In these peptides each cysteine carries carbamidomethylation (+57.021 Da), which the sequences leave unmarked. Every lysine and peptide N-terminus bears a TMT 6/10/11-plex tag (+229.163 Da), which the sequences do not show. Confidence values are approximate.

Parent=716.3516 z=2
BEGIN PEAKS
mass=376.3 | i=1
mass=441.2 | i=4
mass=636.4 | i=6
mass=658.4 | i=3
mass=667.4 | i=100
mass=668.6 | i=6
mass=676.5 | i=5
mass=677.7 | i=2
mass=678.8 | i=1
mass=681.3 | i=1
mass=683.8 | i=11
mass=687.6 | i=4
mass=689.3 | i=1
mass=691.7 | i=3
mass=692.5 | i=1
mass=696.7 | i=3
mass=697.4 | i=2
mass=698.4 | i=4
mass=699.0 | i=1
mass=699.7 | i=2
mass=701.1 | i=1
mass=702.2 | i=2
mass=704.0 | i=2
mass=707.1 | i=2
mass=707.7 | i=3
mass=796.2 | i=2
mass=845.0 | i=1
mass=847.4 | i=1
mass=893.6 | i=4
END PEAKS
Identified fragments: {"441.2": "b3-H3PO4", "636.4": "y3", "667.4": "precursor-H3PO4(2+)", "681.3": "b5", "698.4": "b6-H3PO4", "796.2": "b6", "893.6": "y6"}
Best match: AAS[Phospho]AADMEK
P(correct): 0.99
Other possibilities: -
Chemical formula: C51[13C]8H101N12[15N]2O22PS
Error: +0.3 ppm
Source protein: Brain-enriched guanylate kinase-associated (Begain, F8WIG2)
Position in protein: 14-22
Species: Mus musculus
Neutral mass: 1430.689 Da
Stretches of unproven order: A1-S3, M7-K9

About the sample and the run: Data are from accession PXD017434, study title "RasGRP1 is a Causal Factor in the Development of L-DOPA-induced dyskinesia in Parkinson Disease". The sample is from Mus musculus. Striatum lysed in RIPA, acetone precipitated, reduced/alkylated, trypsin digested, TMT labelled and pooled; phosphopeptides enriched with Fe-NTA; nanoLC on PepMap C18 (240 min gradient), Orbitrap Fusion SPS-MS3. Peptides were produced with trypsin as the protease. Fragment spectra were generated by CID and measured on Orbitrap Fusion. Fragment masses are of low resolution, good to about 0.5 m/z.